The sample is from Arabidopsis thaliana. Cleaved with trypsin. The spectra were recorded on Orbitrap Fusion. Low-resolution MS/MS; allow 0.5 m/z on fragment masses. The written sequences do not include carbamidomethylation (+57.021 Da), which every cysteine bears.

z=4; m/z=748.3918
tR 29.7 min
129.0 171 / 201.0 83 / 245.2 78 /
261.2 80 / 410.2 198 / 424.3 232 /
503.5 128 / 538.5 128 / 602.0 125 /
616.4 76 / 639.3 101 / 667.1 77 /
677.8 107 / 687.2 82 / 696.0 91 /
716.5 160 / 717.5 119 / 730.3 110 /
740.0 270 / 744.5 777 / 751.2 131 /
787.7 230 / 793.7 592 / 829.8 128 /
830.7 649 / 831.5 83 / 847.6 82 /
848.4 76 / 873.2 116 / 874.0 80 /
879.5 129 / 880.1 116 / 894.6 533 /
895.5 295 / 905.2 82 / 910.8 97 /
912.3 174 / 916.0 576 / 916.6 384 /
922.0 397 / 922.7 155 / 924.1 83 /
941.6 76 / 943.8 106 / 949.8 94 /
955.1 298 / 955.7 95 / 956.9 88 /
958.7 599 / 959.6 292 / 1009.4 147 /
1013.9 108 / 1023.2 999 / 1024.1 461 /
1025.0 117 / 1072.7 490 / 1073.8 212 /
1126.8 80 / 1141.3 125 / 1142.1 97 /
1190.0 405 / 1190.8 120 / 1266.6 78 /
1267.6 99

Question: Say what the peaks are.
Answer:
| m/z | ion |
|---|---|
| 1009.4 | y10 |
| 1266.6 | y12 +TR |
| 677.8 | y13++ +S |
| 751.2 | y14++ +F |
| 829.8 | y16++ +SA |
| 894.6 | y17++ +E |
| 958.7 | y18++ +Q |
| 1023.2 | y19++ +E |
| 1072.7 | y20++ +V |
| 1141.3 | y21++ +H |
| 1190.0 | y22++ +P |
| 793.7 | y22+++ |
| 879.5 | y24+++ +EQ |
| 922.0 | y25+++ +Q |
| 955.1 | y26+++ +V |
| 847.6 | b7 |
| 424.3 | b7++ |
| 538.5 | b9++ +VE |
| 667.1 | b11++ +QE |
| 129.0 | y1-H2O |
| 201.0 | y2-NH3 |

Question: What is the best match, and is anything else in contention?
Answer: KVQEQPHVEQESAFSTRPSPARPVSAK, near certain

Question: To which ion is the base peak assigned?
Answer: Ion: y19++. m/z: 1023.2. Corresponds to the last 19 residues (EQESAFSTRPSPARPVSAK), charge 2+.

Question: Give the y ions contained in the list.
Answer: y10, y12, y13, y14, y16, y17, y18, y19, y20, y21, y22, y24, y25 and y26.

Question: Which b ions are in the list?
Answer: b7, b9 and b11.